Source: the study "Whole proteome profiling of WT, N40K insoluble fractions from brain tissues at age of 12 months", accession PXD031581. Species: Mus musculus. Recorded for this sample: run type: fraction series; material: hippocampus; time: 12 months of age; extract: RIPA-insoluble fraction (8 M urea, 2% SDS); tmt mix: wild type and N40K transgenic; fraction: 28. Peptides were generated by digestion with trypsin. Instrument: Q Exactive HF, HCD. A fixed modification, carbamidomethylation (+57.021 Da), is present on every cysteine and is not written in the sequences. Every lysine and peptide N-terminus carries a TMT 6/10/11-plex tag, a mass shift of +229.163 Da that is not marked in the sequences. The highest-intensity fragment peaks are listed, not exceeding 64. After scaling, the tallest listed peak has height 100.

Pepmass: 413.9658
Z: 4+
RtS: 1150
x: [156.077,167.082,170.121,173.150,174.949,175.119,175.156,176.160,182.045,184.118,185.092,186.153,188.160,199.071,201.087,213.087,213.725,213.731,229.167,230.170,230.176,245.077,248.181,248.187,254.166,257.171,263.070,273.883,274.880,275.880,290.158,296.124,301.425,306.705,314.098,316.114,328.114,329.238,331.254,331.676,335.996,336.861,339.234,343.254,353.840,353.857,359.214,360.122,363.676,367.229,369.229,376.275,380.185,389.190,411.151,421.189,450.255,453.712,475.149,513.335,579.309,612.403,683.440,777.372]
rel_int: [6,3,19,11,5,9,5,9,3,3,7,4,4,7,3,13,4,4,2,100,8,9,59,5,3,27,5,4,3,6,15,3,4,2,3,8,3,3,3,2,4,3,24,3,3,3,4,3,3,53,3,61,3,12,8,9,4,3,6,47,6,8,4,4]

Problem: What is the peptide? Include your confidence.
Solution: HPDM[Oxidation]DEAVHK - very high, 99%

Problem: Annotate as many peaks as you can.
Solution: [(184.118, "b1++"), (230.170, "intact tag"), (257.171, "y2++"), (290.158, "b3++"), (306.705, "y3++"), (316.114, "int(DEA)"), (339.234, "a1"), (360.122, "int(PDM[Oxidation])"), (363.676, "b4++"), (367.229, "b1"), (376.275, "y1"), (421.189, "b5++"), (475.149, "int(PDM[Oxidation]D)"), (513.335, "y2"), (579.309, "b3"), (612.403, "y3"), (683.440, "y4"), (777.372, "b5-CH4SO")]

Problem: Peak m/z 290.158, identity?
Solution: m/z 290.158, ion b3++, the first 3 residues (HPD), charge 2+.

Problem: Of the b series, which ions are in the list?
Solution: b1, b3, b4 and b5.